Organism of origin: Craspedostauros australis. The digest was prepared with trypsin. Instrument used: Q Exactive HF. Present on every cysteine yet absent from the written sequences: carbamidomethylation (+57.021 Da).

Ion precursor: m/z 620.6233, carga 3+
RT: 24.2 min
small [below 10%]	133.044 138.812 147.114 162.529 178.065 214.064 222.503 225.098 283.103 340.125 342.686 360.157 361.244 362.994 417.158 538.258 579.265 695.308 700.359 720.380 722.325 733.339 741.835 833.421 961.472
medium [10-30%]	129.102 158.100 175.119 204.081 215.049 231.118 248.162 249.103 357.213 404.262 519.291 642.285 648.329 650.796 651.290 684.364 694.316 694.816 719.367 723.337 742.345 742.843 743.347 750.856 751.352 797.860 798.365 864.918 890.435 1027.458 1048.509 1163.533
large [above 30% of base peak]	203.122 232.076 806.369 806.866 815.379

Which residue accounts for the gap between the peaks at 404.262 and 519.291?
Measured gap 115.029 versus residue mass 115.027: a match to aspartate (D).

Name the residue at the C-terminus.
R (arginine).

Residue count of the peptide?
17 residues long.

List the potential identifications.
{"MVELSHDSAGNAEDTKR": "almost certain, 99%"}

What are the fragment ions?
175.119 y_1; 203.122 a_2; 225.098 int(SH); 231.118 b_2; 340.125 int(SHD); 360.157 b_3; 404.262 y_3; 519.291 y_4; 642.285 y_12-NH3^2+; 648.329 y_5; 650.796 y_12^2+; 694.316 y_13^2+; 694.816 y_13^2+ M+1; 719.367 y_6; 742.345 y_14-NH3^2+; 742.843 y_14-NH3^2+ M+1; 743.347 y_14-NH3^2+ M+2; 750.856 y_14^2+; 751.352 y_14^2+ M+1; 806.369 y_15-H2O^2+; 806.866 y_15-NH3^2+; 815.379 y_15^2+; 833.421 y_7; 864.918 y_16^2+; 890.435 y_8; 961.472 y_9; 1027.458 b_10; 1048.509 y_10; 1163.533 y_11